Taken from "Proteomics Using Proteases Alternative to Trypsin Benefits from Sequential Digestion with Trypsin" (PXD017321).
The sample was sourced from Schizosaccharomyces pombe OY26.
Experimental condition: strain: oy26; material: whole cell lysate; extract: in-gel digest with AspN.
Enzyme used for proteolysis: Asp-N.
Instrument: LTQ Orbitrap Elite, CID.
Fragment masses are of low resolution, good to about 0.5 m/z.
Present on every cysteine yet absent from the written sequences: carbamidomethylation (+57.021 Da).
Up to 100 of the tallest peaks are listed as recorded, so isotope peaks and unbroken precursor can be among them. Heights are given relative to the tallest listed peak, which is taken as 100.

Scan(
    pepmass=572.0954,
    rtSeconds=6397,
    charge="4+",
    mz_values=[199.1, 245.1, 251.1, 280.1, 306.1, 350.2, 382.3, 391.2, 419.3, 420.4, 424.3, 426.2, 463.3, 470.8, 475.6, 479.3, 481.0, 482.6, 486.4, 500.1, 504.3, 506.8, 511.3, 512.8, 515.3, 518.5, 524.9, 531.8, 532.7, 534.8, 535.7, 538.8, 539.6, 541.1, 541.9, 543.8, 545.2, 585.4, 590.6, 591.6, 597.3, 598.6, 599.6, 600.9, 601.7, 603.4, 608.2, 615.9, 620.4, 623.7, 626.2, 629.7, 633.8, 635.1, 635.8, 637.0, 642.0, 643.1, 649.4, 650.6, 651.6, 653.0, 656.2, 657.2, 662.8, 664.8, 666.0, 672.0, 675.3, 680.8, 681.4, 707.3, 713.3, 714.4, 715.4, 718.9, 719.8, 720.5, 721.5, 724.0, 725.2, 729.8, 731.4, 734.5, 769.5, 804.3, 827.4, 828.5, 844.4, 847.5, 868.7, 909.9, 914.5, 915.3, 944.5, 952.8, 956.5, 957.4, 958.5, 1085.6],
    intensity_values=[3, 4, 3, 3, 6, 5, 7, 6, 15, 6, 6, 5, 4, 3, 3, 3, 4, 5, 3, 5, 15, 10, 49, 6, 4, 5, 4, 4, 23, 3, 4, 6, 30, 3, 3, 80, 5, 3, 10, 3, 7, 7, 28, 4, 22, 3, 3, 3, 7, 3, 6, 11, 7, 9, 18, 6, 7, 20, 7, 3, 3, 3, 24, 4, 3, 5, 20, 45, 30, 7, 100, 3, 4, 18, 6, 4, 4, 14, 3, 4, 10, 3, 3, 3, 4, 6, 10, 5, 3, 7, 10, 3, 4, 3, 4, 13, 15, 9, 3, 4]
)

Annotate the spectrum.
y2 at 245.1, y3 at 382.3, y6 at 649.4, y8 at 847.5, y11^2+ at 601.7, b6 at 714.4, b7 at 827.4, b8 at 956.5, b10^2+ at 599.6, b11^2+ at 656.2, b15^2+ at 868.7, b17^2+ at 952.8, b18^3+ at 681.4, b10-H2O^2+ at 590.6, y6 iso1 at 650.6, b6 iso1 at 715.4, b7 iso1 at 828.5, b8 iso1 at 957.4

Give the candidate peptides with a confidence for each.
DLRSEILEKIIKPTVPAHLL (confidence 99%)

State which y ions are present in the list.
y2, y3, y6, y8 and y11.

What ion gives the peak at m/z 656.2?
The signal at m/z 656.2 is annotated b11^2+: the first 11 residues (DLRSEILEKII), charge 2+.